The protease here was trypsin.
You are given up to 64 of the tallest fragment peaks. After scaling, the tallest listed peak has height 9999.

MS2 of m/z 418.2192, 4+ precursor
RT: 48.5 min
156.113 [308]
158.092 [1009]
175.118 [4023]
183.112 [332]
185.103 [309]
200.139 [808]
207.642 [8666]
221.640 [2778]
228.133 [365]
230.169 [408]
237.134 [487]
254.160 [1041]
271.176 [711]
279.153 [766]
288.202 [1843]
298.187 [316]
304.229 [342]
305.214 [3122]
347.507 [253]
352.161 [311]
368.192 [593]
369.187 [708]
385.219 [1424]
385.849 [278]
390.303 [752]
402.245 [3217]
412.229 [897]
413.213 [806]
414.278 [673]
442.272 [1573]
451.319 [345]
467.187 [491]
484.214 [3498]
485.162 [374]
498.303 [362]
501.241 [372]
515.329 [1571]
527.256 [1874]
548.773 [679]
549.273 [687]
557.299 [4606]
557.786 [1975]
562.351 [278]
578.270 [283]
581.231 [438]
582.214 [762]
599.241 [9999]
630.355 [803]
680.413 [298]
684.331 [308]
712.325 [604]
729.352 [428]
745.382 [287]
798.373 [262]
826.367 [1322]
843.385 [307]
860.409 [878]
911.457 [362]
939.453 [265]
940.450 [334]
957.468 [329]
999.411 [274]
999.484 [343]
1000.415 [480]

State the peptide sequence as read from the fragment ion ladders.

The precursor m/z of 418.2192 at charge 4+ translates to a neutral mass of 1668.848 Da.

From the C-terminus, the y series, with water plus one proton (19.018) as its origin:
y1 175.118: +156.100 = R
y2 288.202: +113.084 = L/I
y3 402.245: +114.043 = N
y4 515.329: +113.084 = L/I
y5 630.355: +115.026 = D
y6 745.382: +115.027 = D
y7 860.409: +115.027 = D
From the end of the y ladder to the whole peptide (MH+): 809.45 = an unread stretch

Take a proton (1.007) as the start and read the b series from the N-terminus:
b1 442.272: +441.265 = H with the terminal +304.21
b2 557.299: +115.027 = D

Given the precursor mass, the b ion at 557.299 and the y ion at 860.409 break bonds that are 253.15 apart: maybe P + R; order not shown

That gives (tmtpro)-HD{253.15}DDDLNLR; these steps do not settle the rest. I and L are not distinguished.

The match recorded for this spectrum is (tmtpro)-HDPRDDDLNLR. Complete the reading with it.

253.15: PR, 253.154 by calculation
Calculated mass 1668.850 Da; observed 1668.848 Da.

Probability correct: 99%
Peaks accounted for: y1 +R at 175.118 | y2 +L at 288.202 | y3 +N at 402.245 | y4 +L at 515.329 | y5 +D at 630.355 | y6 +D at 745.382 | y7 +D at 860.409 | b1 +(tmtpro)-H at 442.272 | b1²⁺ at 221.640 | b2 +D at 557.299 | b2²⁺ at 279.153 | b6³⁺ at 347.507 | b7²⁺ +D at 578.270 | b7³⁺ at 385.849 | y1-NH3 at 158.092 | y2-NH3 at 271.176 | y3-NH3 at 385.219 | y4-NH3 at 498.303 | y7-NH3 at 843.385 | y8-NH3 at 999.484 | y9-NH3²⁺ at 548.773 | a1 at 414.278 | int DPR at 369.187 | int DPRD at 484.214 | int PRDDD at 599.241 | int PRDDDL at 712.325 | cleaved tag at 305.214 | y9-NH3²⁺+i at 549.273